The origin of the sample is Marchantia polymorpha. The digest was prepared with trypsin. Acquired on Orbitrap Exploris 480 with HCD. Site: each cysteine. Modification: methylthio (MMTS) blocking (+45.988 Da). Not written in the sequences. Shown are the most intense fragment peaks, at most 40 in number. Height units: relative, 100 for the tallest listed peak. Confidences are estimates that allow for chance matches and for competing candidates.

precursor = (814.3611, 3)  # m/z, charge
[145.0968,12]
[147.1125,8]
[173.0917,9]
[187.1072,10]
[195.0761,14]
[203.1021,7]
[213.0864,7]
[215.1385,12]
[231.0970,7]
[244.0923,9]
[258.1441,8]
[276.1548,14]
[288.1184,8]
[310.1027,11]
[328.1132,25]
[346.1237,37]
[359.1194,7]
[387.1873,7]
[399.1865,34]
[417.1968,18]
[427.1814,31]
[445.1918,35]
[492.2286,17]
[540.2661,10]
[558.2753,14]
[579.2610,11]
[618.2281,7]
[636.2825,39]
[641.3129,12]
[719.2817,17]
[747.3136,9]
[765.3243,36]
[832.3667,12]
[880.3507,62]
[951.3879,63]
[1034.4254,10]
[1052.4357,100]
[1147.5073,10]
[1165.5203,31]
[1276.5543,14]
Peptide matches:
#1 ETDVITSTADNELTADEGSSEEK (prob. 0.99)
Modifications: none | Calculated mass: 2440.0613 Da | Intensity explained: 87% | Source protein: Uncharacterized protein (MARPO_0081s0068, A0A2R6WKH0) | Protein positions: 3601-3623 | Species: Marchantia polymorpha | Order not fixed by the main ion series: E1-T2, T6-N11
Interpreted peaks: 145.0968 int(TA-CO), 147.1125 y1, 173.0917 int(TA), 203.1021 y3²⁺, 213.0864 b2-H2O, 215.1385 int(IT), 231.0970 b2, 244.0923 int(NE), 258.1441 y2-H2O, 276.1548 y2, 288.1184 int(TAD), 328.1132 b3-H2O, 346.1237 b3, 359.1194 int(DNE), 387.1873 y3-H2O, 417.1968 a4, 427.1814 b4-H2O, 445.1918 b4, 492.2286 y4, 540.2661 b5-H2O, 558.2753 b5, 579.2610 y5, 636.2825 y6, 641.3129 b6-H2O, 747.3136 y7-H2O, 765.3243 y7, 880.3507 y8, 951.3879 y9, 1034.4254 y10-H2O, 1052.4357 y10, 1147.5073 b11, 1165.5203 y11, 1276.5543 b12